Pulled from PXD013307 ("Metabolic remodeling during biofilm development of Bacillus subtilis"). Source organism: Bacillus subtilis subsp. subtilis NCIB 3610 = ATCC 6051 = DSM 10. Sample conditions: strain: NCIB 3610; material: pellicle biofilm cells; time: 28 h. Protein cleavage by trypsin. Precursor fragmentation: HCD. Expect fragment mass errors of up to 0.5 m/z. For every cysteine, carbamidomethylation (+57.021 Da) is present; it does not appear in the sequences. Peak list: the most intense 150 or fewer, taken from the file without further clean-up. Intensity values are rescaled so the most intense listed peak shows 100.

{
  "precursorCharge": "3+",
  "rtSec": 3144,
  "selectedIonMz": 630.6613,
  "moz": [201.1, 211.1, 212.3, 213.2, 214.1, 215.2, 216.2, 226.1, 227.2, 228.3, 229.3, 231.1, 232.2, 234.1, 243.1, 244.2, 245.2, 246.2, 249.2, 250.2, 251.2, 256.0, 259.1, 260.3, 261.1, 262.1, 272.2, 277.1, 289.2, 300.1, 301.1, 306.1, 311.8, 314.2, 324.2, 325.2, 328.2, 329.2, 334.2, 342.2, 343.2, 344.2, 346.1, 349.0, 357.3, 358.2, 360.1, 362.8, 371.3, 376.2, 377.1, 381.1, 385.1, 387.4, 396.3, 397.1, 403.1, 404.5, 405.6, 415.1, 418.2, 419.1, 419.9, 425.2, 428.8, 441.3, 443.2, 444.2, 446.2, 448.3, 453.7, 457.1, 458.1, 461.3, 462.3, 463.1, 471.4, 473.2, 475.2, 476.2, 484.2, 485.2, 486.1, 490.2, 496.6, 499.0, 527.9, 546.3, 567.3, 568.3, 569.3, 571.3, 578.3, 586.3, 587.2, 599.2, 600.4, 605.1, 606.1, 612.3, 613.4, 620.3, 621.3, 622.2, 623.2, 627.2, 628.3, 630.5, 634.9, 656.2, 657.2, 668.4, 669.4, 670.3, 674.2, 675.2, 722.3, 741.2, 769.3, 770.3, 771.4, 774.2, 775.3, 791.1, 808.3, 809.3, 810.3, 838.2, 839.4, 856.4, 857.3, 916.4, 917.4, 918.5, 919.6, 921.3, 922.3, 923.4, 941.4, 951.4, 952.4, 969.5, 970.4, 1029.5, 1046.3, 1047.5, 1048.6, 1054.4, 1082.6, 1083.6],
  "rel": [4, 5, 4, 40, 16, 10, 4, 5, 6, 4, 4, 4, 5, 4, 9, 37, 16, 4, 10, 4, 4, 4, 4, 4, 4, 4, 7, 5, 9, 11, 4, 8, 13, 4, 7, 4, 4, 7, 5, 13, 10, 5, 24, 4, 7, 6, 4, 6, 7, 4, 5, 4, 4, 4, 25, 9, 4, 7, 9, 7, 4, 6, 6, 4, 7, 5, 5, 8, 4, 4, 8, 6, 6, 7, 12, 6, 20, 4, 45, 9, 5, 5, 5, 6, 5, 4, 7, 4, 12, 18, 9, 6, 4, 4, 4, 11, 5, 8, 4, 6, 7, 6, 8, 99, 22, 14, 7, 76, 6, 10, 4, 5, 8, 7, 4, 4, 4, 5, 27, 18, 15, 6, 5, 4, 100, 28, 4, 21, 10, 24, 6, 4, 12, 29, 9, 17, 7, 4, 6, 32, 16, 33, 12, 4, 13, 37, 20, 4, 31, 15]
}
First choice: YGQLHGISIIWFENGR
Match confidence: secure
Next best: -
Theoretical neutral mass: 1888.9584 Da | Precursor mass error: +1.9 ppm | Share of listed intensity explained: 38% | Cleavages seen: 11 of 15 | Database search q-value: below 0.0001 | Source protein: Immunity protein YwqK (ywqK, P96723) | Protein's organism: Bacillus subtilis | Observed mass: 1888.962 Da | Residues whose order the peaks leave open: Y1-Q3, N14-R16
Peak assignments:
300.1  b5 2+
311.8  y5 2+
346.1  y3
349.0  b3
462.3  b4
475.2  y4
476.2  y4 isotope
599.2  b5
622.2  y5
623.2  y5 isotope
656.2  b6
657.2  b6 isotope
769.3  b7
770.3  b7 isotope
808.3  y6
809.3  y6 isotope
856.4  b8
857.3  b8 isotope
921.3  y7
922.3  y7 isotope
951.4  b9-H2O
952.4  b9-H2O isotope
969.5  b9
970.4  b9 isotope
1082.6  b10
1083.6  b10 isotope